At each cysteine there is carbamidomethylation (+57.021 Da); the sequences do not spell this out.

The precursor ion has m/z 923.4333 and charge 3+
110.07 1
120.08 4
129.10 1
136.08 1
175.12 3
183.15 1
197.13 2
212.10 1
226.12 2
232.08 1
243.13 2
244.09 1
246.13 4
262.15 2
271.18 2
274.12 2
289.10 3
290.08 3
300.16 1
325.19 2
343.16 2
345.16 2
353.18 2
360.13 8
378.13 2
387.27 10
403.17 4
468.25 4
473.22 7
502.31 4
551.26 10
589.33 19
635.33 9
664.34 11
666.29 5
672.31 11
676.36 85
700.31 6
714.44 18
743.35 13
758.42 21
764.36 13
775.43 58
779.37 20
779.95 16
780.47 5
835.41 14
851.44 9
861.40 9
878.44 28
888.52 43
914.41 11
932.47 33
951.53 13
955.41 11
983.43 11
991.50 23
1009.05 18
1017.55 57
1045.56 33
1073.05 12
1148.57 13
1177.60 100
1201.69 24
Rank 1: ACQIQAAQETFDDLCELVSSDVLR
Conf.: confident, 99%
Alternative assignments: none
Modified residues: only the fixed ones
Elemental formula: C115H186N32O43S2
Monoisotopic mass: 2767.2793 Da
Share of listed intensity explained: 52%
Bonds covered: 14 of 23
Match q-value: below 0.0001
Species: Toxoplasma gondii
Observed mass: 2767.278 Da
Order not fixed by the main ion series: A1-C2, Q5-A6, Q8-L14, V22-L23
Identified fragments:
175.12	y1
387.27	y3
502.31	y4
589.33	y5
676.36	y6
775.43	y7
888.52	y8
1017.55	y9
1177.60	y10
232.08	b2
360.13	b3
473.22	b4
672.31	b6
743.35	b7
271.18	y2-NH3
983.43	b9-NH3
243.13	int(EL)
246.13	int(LC-CO)
274.12	int(LC)
289.10	int(CQ)
290.08	int(CE)
378.13	int(FDD)
120.08	imm(F)

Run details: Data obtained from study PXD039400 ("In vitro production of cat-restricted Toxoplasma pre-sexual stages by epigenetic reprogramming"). The study covers Homo sapiens and Toxoplasma gondii RH. The sample: strain: RH AP2XII-1 mAID / AP2XI-2 mAID; material: infected human foreskin fibroblast cells; genotype: AP2XII-1 and AP2XI-2 conditional double knockdown (auxin-inducible degron); treatment: indole-3-acetic acid (AP2 depletion); time: 48 h; medium: DMEM with 10% fetal bovine serum. The protein sample was treated with trypsin for digestion. MS instrument: Q Exactive HF.